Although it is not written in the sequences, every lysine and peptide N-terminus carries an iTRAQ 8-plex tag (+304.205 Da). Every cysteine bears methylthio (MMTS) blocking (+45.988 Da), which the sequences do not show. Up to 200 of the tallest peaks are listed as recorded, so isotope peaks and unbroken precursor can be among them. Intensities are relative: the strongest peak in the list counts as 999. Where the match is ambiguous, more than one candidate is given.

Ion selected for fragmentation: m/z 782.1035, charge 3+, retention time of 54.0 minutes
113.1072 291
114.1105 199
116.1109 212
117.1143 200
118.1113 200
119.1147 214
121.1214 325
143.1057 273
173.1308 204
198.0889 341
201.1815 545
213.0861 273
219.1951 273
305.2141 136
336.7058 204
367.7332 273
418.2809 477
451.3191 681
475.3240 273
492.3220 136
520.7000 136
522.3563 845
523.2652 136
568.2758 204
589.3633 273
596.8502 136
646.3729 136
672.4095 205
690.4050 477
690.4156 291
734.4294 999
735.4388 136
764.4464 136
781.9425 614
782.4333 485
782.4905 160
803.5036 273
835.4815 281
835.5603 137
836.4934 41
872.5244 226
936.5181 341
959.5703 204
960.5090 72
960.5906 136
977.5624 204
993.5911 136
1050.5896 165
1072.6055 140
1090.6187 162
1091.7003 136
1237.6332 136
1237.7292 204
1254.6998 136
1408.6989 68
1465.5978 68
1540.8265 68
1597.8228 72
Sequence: LGNTISSLFGGGTTPDAK
Estimated confidence: 99%
Mods: only the fixed ones
Theoretical neutral mass: 2343.2895 Da
Mass error: -0.4 ppm
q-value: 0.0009
Protein's organism: Homo sapiens
What each peak is: 113.11 (reporter); 114.11 (reporter); 116.11 (reporter); 117.11 (reporter); 118.11 (reporter); 119.11 (reporter); 121.12 (reporter); 213.09 (int PD); 305.21 (tag ion); 451.32 (y1+); 475.32 (b2+); 522.36 (y2+); 589.36 (b3+); 672.41 (b4-H2O+); 690.41 (b4+); 734.43 (y4+); 735.44 (y4+ iso1); 803.50 (b5+); 835.48 (y5+); 872.52 (b6-H2O+); 936.52 (y6+); 977.56 (b7+); 1050.59 (y8+); 1237.63 (y10-NH3+); 1237.73 (b9+)

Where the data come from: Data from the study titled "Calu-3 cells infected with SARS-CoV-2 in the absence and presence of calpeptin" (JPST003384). The sample material stems from Homo sapiens. Digested with trypsin. Data were collected on TripleTOF 5600.